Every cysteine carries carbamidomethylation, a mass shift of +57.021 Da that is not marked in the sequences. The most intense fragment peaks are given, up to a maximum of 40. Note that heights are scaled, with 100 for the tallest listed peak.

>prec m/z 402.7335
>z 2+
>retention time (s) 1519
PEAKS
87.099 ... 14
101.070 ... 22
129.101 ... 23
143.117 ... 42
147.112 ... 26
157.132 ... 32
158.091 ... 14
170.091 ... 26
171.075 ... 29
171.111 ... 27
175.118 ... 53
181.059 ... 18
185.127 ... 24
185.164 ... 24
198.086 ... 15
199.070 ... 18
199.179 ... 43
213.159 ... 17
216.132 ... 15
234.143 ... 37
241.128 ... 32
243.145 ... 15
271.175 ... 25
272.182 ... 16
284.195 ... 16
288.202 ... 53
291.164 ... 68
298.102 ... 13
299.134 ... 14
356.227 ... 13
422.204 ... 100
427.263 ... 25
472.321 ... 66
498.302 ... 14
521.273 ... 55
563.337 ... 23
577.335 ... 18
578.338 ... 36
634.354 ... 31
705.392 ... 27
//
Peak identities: y1-H2O at 129.10; a2 at 143.12; y1 at 147.11; b2 at 171.11; y2-H2O at 216.13; y2 at 234.14; b3 at 284.20; y3 at 291.16; y4 at 422.20; y5 at 521.27; y6 at 634.35; y7 at 705.39
Match: VAIVMGSK
P(correct): 99%
Mods: none
Formula: C35H65N9O10S
Calculated monoisotopic mass: 803.4575 Da
Bond coverage: 7 of 7
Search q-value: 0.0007
Observed mass: 803.452 Da

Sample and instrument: Digestion was done with trypsin. Note that the data were acquired on Orbitrap Fusion Lumos with HCD fragmentation.